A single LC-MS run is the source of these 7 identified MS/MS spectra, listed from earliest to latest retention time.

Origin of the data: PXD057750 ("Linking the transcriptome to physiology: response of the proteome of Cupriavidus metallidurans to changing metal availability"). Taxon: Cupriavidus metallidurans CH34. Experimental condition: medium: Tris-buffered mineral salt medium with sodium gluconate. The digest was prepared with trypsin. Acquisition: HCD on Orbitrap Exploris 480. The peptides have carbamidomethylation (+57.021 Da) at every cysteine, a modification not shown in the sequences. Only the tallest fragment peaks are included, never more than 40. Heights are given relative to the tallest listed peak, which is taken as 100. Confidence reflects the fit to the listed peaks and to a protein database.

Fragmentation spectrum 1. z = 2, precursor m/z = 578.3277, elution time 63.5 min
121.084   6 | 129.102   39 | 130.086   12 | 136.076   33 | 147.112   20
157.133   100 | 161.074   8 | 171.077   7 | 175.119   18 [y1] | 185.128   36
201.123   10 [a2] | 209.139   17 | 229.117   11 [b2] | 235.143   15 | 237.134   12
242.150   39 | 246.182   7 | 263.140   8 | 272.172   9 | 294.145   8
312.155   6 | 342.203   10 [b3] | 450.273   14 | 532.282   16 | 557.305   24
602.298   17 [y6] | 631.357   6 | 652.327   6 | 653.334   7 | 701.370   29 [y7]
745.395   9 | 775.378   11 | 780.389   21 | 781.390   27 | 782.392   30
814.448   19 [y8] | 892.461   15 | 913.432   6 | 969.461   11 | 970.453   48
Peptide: LDILVNNAGAR (prob. 99%)
Precursor error: +0.1 ppm
Precursor neutral mass: 1154.641 Da
Order taken from the database: L1-D2, N6-A10
Likely interfering peptide: ALGMGASDGFVK [z=2] - 147.112: y1, 185.128: b2, 242.150: b3, 246.182: y2, 450.273: y4, 652.327: y6, 780.389: y8

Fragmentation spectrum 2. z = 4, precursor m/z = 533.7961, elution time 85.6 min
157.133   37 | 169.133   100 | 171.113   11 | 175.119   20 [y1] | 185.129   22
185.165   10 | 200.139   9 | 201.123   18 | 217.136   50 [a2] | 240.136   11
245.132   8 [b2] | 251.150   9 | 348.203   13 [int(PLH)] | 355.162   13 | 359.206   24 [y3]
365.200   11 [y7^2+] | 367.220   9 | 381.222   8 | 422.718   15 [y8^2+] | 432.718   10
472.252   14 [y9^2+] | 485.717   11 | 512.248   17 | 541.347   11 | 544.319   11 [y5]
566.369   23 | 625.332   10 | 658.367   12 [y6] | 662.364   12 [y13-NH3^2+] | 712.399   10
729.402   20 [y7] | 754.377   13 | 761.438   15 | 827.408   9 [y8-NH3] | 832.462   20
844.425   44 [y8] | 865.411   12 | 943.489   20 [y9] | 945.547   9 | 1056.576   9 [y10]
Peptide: LMPLHISNVALVDANGKPSR (prob. 90%)
Precursor error: -0.9 ppm
Precursor neutral mass: 2131.155 Da
Order taken from the database: L1-M2, P3-A10, G16-K17, P18-S19

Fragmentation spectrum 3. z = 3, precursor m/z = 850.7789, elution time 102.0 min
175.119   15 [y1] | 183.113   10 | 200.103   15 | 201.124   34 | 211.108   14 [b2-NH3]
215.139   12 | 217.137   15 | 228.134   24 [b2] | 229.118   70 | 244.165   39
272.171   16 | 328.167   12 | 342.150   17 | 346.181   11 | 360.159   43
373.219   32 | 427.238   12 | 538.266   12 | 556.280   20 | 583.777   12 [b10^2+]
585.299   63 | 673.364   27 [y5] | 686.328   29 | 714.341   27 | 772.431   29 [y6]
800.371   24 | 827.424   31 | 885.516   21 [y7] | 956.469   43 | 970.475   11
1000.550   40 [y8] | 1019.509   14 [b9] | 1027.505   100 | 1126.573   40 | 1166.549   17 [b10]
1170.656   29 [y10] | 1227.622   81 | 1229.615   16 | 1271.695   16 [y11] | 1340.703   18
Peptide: VQVEHPVTEM(+15.99)ITGIDIVQEQIR (prob. 90%)
Precursor error: -0.4 ppm
Precursor neutral mass: 2549.315 Da
Order taken from the database: V1-Q2, V3-E9, G13-I14, Q18-I21

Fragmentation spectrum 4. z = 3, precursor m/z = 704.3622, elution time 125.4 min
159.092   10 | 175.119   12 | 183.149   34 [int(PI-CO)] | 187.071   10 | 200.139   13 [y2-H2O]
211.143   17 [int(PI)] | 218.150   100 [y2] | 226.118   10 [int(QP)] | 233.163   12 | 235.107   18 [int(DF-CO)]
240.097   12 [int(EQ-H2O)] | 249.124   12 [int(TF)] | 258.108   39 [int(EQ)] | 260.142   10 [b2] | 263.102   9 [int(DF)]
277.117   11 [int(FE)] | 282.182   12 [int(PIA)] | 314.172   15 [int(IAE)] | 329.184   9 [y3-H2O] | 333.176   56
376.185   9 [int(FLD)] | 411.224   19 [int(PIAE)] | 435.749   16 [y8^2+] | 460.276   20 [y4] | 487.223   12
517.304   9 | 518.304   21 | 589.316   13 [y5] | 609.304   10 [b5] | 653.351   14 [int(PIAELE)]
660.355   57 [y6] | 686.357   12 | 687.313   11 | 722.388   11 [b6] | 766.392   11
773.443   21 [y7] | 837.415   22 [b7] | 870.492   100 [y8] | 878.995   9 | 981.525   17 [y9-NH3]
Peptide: MKTTFLDFEQPIAELEAK (prob. 99%)
Precursor error: -0.4 ppm
Precursor neutral mass: 2110.065 Da
Order taken from the database: M1-K2, T3-F5, F8-Q10, L15-E16, A17-K18

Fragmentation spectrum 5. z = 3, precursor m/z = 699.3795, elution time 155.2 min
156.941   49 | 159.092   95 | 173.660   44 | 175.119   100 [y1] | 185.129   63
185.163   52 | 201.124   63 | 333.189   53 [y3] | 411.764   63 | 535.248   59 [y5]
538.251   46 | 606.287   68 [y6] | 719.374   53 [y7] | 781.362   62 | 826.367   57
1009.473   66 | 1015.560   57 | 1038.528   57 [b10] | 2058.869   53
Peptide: LGQPEDLDGLLLLLASDASR (prob. 90%)
Precursor error: +0.3 ppm
Precursor neutral mass: 2095.117 Da
Order taken from the database: L1-L10, S16-D17, A18-S19

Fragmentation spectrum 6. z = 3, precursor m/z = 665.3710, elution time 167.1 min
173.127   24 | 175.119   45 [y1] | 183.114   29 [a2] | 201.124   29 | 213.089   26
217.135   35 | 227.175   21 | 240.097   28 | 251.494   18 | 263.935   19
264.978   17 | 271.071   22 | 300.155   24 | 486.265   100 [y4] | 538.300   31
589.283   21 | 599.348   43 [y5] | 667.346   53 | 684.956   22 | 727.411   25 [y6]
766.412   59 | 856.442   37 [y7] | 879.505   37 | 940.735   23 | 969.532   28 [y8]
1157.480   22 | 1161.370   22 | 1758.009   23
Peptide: (-17.03)-QVLPFSTGVILEQLPVDR (prob. 90%)
Precursor error: +1.4 ppm
Precursor neutral mass: 1993.091 Da
Order taken from the database: Q1-I10, P15-D17

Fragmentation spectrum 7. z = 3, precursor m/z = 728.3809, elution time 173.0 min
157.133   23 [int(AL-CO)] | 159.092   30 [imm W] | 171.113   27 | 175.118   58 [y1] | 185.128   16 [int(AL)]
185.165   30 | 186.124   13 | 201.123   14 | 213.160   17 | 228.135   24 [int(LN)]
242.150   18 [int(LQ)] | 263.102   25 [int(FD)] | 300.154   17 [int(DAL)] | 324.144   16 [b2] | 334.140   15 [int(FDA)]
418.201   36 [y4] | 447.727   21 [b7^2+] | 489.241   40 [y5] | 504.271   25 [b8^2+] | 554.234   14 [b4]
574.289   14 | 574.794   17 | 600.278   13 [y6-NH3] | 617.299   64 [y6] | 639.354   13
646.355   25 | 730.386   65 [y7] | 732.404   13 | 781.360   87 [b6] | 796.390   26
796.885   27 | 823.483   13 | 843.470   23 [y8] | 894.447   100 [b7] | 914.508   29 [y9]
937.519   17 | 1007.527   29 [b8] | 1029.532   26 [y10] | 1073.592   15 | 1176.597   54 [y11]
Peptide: HWETLNLIFDALLQAGADR (prob. 99%)
Precursor error: +1.7 ppm
Precursor neutral mass: 2182.121 Da
Order taken from the database: H1-W2, E3-T4, L5-N6, G16-D18